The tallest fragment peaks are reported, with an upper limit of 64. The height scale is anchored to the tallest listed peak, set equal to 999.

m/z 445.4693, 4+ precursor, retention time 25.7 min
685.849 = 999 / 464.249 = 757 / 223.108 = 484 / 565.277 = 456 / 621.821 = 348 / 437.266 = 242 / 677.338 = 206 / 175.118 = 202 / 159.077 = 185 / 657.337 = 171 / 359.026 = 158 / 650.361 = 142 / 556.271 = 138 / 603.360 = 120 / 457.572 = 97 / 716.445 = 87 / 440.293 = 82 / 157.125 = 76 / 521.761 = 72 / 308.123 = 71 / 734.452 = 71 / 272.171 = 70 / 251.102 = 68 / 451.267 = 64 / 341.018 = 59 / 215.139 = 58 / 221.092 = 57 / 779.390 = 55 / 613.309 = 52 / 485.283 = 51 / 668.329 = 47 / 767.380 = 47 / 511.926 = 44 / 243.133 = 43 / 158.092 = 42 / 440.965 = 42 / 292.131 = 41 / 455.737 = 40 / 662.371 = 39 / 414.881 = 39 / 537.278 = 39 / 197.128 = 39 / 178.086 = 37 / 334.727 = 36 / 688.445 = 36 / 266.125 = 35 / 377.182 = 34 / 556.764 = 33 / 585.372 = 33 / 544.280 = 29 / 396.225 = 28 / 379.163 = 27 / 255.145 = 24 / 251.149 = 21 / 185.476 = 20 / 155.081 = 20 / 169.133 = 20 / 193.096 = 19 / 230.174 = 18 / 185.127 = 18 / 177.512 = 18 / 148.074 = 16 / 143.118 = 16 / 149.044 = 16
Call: SASYGALSDHQFSRPR
Match probability: 99%
Modifications: none | Chemical formula: C76H115N25O25 | Theoretical neutral mass: 1777.8496 Da | Error: -0.8 ppm | Explained intensity: 73% | Bonds covered: 11 of 15 | Measured neutral mass: 1777.848 Da | Residues the ladder does not order: S1-A2, H10-Q11, F12-R14
Fragment annotation:
y1	175.118
y2	272.171
y5	662.371
y7++	464.249
y8++	521.761
y9++	565.277
y10++	621.821
y10+++	414.881
y11++	657.337
y12++	685.849
y12+++	457.572
y13++	767.380
y13+++	511.926
b2	159.077
y1-NH3	158.092
y2-NH3	255.145
y7-NH3++	455.737
y9-H2O++	556.271
y9-NH3++	556.764
y10-NH3++	613.309
y12-NH3++	677.338
p-H2O++++	440.965
internal-AL	185.127
internal-YG-CO	193.096
internal-YG	221.092
internal-SY-CO	223.108
internal-SY	251.102
internal-HQ	266.125
internal-YGA	292.131
internal-SYG	308.123
internal-ASYG	379.163
Probable second peptide in the scan: RGLIYLR, charge 2, m/z 445.78; its peaks: b4 440.293, y3 451.267, b5 603.360, b6 716.445, y6 734.452

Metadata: This sample is of Arabidopsis thaliana origin. Recorded for this sample: strain: PSB-D; material: cell suspension culture. Enzyme used for proteolysis: trypsin. Source instrument: Q Exactive.